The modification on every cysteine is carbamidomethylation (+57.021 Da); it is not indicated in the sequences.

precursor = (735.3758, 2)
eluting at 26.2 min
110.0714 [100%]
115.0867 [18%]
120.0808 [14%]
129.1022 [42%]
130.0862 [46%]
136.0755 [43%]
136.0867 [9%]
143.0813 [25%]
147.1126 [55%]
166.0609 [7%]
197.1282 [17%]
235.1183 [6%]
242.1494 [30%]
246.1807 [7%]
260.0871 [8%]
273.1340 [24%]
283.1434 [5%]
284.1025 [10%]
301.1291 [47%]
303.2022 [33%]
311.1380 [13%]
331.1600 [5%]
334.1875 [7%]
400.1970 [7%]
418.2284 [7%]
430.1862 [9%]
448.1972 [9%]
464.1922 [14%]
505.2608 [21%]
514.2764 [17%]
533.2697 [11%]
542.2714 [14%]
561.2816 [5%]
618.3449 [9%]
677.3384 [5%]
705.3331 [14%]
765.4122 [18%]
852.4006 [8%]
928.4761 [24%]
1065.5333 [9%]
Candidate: AAVYHYFISDGVK
Assignment confidence: 99%
Lower-ranked matches: none
Theoretical neutral mass: 1468.7351 Da; Matched intensity: 91%; Backbone bonds with an ion: 11 of 12; Source protein: Complement C3 (C3, A0A9L0RG95); Taxon: Equus caballus; Precursor neutral mass: 1468.737 Da; Order taken from the database: none
Labelled peaks: immonium H = 110.0714, a2 = 115.0867, immonium F = 120.0808, y1-H2O = 129.1022, y1-NH3 = 130.0862, immonium Y = 136.0755, b2 = 143.0813, y1 = 147.1126, b3 = 242.1494, y2 = 246.1807, int(SDG) = 260.0871, int(YH-CO) = 273.1340, int(YF-CO) = 283.1434, int(YH) = 301.1291, y3 = 303.2022, int(YF) = 311.1380, int(VYH) = 400.1970, y4 = 418.2284, int(HYF) = 448.1972, int(YHY) = 464.1922, y5 = 505.2608, a5 = 514.2764, y9++ = 533.2697, b5 = 542.2714, int(HYFI) = 561.2816, y6 = 618.3449, a6 = 677.3384, b6 = 705.3331, y7 = 765.4122, b7 = 852.4006, y8 = 928.4761, y9 = 1065.5333

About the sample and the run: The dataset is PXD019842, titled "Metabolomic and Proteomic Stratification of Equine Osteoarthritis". The sample was sourced from Equus caballus. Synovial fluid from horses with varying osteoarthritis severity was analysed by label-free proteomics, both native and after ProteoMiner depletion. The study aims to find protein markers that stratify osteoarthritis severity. Experimental condition: material: synovial fluid; extract: ProteoMiner depleted. Peptides were generated by digestion with trypsin. The measurements were made on Q Exactive.